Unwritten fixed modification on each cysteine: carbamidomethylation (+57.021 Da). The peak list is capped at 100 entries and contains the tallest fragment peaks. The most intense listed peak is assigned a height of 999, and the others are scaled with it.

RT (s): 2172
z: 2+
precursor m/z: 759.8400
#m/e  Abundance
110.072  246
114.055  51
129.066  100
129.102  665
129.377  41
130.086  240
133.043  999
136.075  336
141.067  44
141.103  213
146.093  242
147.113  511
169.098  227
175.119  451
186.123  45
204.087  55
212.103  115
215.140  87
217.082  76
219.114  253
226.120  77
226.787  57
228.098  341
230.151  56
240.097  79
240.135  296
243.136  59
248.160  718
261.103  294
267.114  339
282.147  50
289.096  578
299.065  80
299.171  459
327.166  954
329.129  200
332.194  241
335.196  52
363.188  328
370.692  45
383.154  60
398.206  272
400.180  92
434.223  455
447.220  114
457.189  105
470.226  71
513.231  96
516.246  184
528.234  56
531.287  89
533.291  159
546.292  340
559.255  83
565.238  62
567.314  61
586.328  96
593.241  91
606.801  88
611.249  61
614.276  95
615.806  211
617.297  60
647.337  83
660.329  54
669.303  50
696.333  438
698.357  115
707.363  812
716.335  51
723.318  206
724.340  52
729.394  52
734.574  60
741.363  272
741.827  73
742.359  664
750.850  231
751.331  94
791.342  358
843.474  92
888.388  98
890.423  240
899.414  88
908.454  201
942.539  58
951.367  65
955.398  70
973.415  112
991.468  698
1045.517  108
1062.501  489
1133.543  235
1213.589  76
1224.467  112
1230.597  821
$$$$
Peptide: AGCPAATETNVDGQK
Estimated probability: 99%
Molecular formula: C60H99N19O25S | Precursor mass error: -8.3 ppm | Backbone bonds with an ion: 12 of 14 | Protein match: Solute carrier organic anion transporter family member 4A1 (SLCO4A1, Q96BD0) | Precursor neutral mass: 1517.665 Da | Order not shown by the fragments: E8-T9, G13-Q14
Annotated peaks:
- y1, 147.113
- y3, 332.194
- y4, 447.220
- y5, 546.292
- y6, 660.329
- y8, 890.423
- y9, 991.468
- y10, 1062.501
- y11, 1133.543
- y12, 1230.597
- y12^2, 615.806
- y14^2, 724.340
- b2, 129.066
- b3, 289.096
- b5, 457.189
- b6, 528.234
- b10, 973.415
- y1-H2O, 129.102
- y1-NH3, 130.086
- y12-NH3, 1213.589
- y12-H2O^2, 606.801
- b7-H2O, 611.249
- b10-H2O, 955.398
- a3, 261.103
- parent-H2O^2, 750.850
- parent-NH3^2, 751.331
- internal PAA, 240.135
- internal CPA, 329.129
- internal VDGQ, 400.180
- internal PAATE, 470.226
- immonium C(cam), 133.043

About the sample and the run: The sample comes from Homo sapiens. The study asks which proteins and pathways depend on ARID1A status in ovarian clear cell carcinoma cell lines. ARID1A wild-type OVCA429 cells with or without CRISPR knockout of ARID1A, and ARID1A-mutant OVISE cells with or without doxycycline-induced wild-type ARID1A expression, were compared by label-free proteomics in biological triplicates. The sample: strain: OVISE; material: cultured cells; genotype: ARID1A mutant with tet-inducible wild-type ARID1A; treatment: doxycycline (ARID1A induction); dose: 1 µg/ml; time: 96 h; medium: RPMI 1640 with 10% fetal calf serum. Precursor fragmentation: HCD.